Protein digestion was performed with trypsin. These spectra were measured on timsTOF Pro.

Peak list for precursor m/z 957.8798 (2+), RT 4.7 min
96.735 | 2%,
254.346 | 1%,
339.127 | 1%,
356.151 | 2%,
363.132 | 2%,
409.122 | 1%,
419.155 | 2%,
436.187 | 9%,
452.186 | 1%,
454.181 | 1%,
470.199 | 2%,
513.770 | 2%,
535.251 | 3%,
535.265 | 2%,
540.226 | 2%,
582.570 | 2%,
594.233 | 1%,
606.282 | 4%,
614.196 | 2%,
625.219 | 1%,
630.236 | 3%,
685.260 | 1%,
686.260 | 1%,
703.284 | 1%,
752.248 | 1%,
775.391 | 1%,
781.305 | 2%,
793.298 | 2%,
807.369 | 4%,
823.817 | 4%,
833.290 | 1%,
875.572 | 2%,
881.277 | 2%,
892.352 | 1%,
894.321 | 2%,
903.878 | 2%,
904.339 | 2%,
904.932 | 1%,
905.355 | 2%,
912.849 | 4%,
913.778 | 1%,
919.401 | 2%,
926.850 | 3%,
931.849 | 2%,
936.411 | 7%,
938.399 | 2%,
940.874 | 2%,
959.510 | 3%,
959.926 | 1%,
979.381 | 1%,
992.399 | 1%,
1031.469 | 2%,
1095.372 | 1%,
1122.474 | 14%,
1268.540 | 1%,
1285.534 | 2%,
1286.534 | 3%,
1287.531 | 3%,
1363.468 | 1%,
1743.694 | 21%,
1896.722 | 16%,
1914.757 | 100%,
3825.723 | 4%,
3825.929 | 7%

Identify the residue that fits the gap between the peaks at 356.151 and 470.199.
The two peaks differ by 114.048; this matches asparagine (N), residue mass 114.043.

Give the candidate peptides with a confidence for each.
[Carbamidomethyl]-NPSNC[Carbamidomethyl]YGEESNAVC[Carbamidomethyl]EK (high, 90%)

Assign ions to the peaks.
1914.757  prec
1743.694  y15
1122.474  y10
436.187  y3
936.411  y8
606.282  y5
823.817  y14^2
807.369  y7
535.251  y4
630.236  b5
793.298  b6
470.199  b4
356.151  b3
1285.534  y11
919.401  y8-NH3
419.155  y3-NH3
452.186  b4-H2O
339.127  b3-NH3
833.290  b7-NH3
1363.468  b12-NH3